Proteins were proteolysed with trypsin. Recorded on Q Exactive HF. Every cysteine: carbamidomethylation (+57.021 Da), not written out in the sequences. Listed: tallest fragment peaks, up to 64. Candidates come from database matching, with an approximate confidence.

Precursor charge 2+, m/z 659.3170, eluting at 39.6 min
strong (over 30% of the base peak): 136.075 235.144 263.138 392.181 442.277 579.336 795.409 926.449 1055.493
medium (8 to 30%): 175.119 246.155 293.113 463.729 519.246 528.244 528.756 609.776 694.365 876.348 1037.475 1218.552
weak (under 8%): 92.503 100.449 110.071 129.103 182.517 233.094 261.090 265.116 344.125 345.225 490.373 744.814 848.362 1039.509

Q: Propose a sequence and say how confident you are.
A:
1. VYEMTDHPVAR: 0.99

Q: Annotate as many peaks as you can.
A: 175.119 y1 +R; 246.155 y2 +A; 345.225 y3 +V; 442.277 y4 +P; 579.336 y5 +H; 694.365 y6 +D; 795.409 y7 +T; 926.449 y8 +M; 463.729 y8++; 1055.493 y9 +E; 528.244 y9++; 1218.552 y10 +Y; 609.776 y10++; 263.138 b2 +VY; 392.181 b3 +E; 876.348 b7; 1037.475 y9-H2O; 519.246 y9-H2O++; 235.144 a2; 848.362 a7; 233.094 int MT; 261.090 int EM; 265.116 int YE-CO; 293.113 int YE; 110.071 imm H; 136.075 imm Y